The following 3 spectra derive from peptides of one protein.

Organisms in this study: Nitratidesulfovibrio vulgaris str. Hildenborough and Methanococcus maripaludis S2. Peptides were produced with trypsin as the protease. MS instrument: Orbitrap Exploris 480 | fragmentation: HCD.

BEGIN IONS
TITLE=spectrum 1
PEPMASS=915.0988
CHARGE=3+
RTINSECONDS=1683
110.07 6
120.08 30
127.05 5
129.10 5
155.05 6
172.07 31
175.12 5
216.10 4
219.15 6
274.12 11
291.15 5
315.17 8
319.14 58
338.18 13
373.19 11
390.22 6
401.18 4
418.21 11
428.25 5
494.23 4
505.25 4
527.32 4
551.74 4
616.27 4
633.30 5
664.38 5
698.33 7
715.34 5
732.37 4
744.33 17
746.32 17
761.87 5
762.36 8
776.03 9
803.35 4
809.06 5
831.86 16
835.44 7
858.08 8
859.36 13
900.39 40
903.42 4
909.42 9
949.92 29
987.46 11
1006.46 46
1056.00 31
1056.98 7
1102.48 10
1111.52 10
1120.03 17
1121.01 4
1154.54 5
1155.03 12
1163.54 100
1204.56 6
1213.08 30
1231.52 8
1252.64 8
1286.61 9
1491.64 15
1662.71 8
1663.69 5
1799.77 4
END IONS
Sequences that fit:
1. GNFVSQVIVHGNPYEDKDYNEYR (confidence 99%)
Interpreted peaks: 110.07: immonium H | 120.08: immonium F | 155.05: b2-NH3 | 172.07: b2 | 175.12: y1 | 216.10: SQ internal | 291.15: a3 | 315.17: VSQ internal | 319.14: b3 | 338.18: y2 | 390.22: a4 | 401.18: b4-NH3 | 418.21: b4 | 428.25: SQVI internal | 494.23: y7^2+ | 505.25: b5 | 551.74: y8^2+ | 633.30: b6 | 715.34: b7-NH3 | 732.37: b7 | 744.33: y5 | 746.32: y11^2+ | 803.35: y12^2+ | 831.86: y13^2+ | 858.08: y21^3+ | 859.36: y6 | 900.39: y14^2+ | 909.42: precursor-NH3^3+ | 949.92: y15^2+ | 987.46: y7 | 1006.46: y16^2+ | 1056.00: y17^2+ | 1102.48: y8 | 1111.52: y18-NH3^2+ | 1120.03: y18^2+ | 1154.54: y19-H2O^2+ | 1155.03: y19-NH3^2+ | 1163.54: y19^2+ | 1204.56: y20-NH3^2+ | 1213.08: y20^2+ | 1231.52: y9 | 1252.64: b12 | 1286.61: y21^2+ | 1491.64: y11 | 1662.71: y13 | 1799.77: y14

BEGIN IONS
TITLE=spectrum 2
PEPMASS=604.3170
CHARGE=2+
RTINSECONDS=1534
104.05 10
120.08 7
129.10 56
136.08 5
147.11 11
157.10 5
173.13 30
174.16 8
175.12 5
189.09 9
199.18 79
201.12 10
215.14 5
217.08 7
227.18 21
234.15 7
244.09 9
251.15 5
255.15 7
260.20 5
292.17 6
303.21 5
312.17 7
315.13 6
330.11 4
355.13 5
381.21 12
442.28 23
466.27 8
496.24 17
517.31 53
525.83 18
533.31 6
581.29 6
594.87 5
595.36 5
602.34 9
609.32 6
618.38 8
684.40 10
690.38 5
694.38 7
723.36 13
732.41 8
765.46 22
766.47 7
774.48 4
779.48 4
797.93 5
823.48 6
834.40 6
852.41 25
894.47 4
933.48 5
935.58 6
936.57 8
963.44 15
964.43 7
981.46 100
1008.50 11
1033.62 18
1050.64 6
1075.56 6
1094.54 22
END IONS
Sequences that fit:
1. IIEENLDFSK (confidence 99%)
Interpreted peaks: 120.08: immonium F | 129.10: y1-H2O | 147.11: y1 | 199.18: a2 | 227.18: b2 | 234.15: y2 | 244.09: EN internal | 381.21: y3 | 496.24: y4 | 581.29: b5-H2O | 609.32: y5 | 694.38: b6-H2O | 723.36: y6 | 834.40: y7-H2O | 852.41: y7 | 963.44: y8-H2O | 964.43: y8-NH3 | 981.46: y8 | 1094.54: y9

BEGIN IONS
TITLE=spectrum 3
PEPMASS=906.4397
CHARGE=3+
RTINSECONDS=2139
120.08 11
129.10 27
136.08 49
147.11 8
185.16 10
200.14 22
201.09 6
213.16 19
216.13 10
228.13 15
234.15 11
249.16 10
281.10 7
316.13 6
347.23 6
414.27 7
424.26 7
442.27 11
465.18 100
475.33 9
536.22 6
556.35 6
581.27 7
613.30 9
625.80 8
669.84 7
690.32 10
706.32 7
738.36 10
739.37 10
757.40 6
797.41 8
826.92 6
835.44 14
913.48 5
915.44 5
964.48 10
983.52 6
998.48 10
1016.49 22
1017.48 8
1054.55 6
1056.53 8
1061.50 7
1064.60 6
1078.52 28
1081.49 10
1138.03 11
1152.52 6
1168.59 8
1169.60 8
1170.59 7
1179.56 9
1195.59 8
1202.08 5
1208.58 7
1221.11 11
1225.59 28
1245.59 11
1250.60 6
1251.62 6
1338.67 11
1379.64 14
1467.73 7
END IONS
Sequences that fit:
1. NLSKIEDDTYAELFNENMDKLSK (confidence 99%)
Interpreted peaks: 120.08: immonium F | 129.10: y1-H2O | 136.08: immonium Y | 147.11: y1 | 200.14: a2 | 201.09: AE internal | 216.13: y2-H2O | 228.13: b2 | 234.15: y2 | 347.23: y3 | 475.33: y4 | 556.35: b5 | 581.27: b10-H2O^2+ | 613.30: y10^2+ | 625.80: b11^2+ | 669.84: y11^2+ | 690.32: b12^2+ | 738.36: b13-NH3^2+ | 835.44: y7 | 915.44: b8 | 964.48: y8 | 998.48: b9-H2O | 1016.49: b9 | 1061.50: y9-NH3 | 1078.52: y9 | 1081.49: y18^2+ | 1138.03: y19^2+ | 1179.56: b10 | 1202.08: y20^2+ | 1208.58: y10-NH3 | 1225.59: y10 | 1245.59: y21^2+ | 1250.60: b11 | 1338.67: y11 | 1379.64: b12 | 1467.73: y12

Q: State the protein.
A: Probable cobyric acid synthase (cobQ, Q6LXX9, Methanococcus maripaludis).

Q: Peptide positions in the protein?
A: GNFVSQVIVHGNPYEDKDYNEYR (83-105), NLSKIEDDTYAELFNENMDKLSK (457-479), IIEENLDFSK (480-489).

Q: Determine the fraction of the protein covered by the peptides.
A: Coverage: 56 of 492 residues, 11%.